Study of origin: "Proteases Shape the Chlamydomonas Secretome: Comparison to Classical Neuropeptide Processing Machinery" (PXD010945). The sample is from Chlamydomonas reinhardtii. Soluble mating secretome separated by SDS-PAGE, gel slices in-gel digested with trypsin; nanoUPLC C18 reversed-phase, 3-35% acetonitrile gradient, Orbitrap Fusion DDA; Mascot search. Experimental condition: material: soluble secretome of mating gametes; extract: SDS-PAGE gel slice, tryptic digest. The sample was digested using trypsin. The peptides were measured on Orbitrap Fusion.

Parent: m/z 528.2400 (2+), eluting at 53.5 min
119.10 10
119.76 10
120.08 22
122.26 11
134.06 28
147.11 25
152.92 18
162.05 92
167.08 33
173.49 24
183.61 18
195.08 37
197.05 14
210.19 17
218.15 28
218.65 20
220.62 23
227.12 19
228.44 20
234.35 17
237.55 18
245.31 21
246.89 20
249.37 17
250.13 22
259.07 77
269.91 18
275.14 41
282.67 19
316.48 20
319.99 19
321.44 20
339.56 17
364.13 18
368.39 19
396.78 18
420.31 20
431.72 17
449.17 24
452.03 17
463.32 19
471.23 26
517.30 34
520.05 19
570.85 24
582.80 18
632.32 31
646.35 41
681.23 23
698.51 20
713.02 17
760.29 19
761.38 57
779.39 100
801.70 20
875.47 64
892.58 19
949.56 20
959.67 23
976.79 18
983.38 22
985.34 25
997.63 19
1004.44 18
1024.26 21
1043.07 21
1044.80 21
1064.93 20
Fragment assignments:
- imm. F, 120.08
- y(1), 147.11
- y(2), 218.15
- b(2)-H2O, 259.07
- int. FDDA, 449.17
- y(5), 517.30
- y(6), 632.32
- y(7)-H2O, 761.38
- y(7), 779.39
Candidate sequences:
- EM[+15.9949]FDDALAK: near certain, 99%
Modifications: oxidation on M2
Molecular formula: C45H70N10O17S
Calculated mass: 1054.4641 Da
Mass error: +1.3 ppm
Explained intensity: 23%
Cleavages seen: 5 of 8